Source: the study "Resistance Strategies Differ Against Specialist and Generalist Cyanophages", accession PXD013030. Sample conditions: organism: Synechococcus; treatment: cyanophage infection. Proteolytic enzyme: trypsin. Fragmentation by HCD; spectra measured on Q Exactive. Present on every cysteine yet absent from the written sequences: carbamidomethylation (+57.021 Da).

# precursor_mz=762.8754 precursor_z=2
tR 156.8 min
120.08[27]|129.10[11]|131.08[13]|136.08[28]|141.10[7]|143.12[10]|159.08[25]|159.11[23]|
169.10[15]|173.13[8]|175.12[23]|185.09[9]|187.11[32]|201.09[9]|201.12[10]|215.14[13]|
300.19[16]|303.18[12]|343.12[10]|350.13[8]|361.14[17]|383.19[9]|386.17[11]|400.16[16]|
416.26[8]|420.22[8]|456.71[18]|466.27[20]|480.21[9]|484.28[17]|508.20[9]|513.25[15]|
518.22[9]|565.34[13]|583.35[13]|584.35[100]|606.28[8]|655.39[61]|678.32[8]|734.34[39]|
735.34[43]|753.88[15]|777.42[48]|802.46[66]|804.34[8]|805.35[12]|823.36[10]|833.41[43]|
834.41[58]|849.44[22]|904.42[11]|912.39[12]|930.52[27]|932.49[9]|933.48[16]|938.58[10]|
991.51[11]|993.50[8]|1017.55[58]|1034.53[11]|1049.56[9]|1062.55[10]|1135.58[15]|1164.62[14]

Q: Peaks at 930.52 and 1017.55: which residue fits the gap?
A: Delta = 87.03; match: serine (S) (residue mass 87.03).

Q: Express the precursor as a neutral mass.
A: 1523.736 Da, the result of (m/z minus 1.00728) times 2.

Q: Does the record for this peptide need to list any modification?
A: None.

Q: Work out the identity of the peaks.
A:
* 120.08 = imm F
* 131.08 = a2
* 159.08 = b2
* 175.12 = y1
* 303.18 = y2
* 343.12 = b4-H2O
* 350.13 = int SDF
* 361.14 = b4
* 416.26 = y3
* 480.21 = a5
* 508.20 = b5
* 584.35 = y5
* 655.39 = y6
* 802.46 = y7
* 930.52 = y8
* 1017.55 = y9
* 1164.62 = y10

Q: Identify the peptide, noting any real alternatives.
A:
  SASDFSQFAPALQR 0.99